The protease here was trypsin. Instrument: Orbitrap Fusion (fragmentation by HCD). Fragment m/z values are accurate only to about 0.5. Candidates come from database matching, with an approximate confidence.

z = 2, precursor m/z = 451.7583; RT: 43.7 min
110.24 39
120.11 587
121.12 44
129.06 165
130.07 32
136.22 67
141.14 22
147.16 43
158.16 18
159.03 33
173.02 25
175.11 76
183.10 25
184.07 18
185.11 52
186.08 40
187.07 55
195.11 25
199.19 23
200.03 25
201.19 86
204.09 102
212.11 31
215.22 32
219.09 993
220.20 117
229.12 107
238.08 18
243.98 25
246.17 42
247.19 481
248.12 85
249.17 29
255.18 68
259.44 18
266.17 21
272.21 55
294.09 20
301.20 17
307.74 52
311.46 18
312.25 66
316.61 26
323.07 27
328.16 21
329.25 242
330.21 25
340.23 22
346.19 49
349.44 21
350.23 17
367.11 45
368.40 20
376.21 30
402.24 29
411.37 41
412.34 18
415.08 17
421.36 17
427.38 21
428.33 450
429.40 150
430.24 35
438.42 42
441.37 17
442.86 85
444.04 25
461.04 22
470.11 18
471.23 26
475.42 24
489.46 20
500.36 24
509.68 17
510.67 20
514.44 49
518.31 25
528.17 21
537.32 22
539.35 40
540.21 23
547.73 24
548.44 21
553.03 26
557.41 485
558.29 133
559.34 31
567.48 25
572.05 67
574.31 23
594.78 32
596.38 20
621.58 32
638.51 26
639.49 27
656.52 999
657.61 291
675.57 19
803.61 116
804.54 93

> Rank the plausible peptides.
VFVEVGPR (firm, 99%)

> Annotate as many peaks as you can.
{"120.11": "immonium F", "175.11": "y1+", "219.09": "a2+", "229.12": "b2-H2O+", "247.19": "b2+", "255.18": "y2-NH3+", "272.21": "y2+", "312.25": "y3-NH3+", "329.25": "y3+", "346.19": "b3+", "428.33": "y4+", "429.40": "y4+ M+1", "442.86": "prec-H2O++", "539.35": "y5-H2O+", "557.41": "y5+", "558.29": "y5+ M+1", "574.31": "b5+", "656.52": "y6+", "657.61": "y6+ M+1", "803.61": "y7+"}

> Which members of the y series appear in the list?
y1, y2, y3, y4, y5, y6 and y7.

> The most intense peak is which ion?
At m/z 656.52: y6+, corresponding to the last 6 residues (VEVGPR), charge 1+.

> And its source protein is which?
Putative fatty acid synthase multidomain protein (RkpA-like wcbR-like) (TK0001_4078, A0A2N9ATX9), residues 814 to 821 (not unique: other genes encoding it, 1).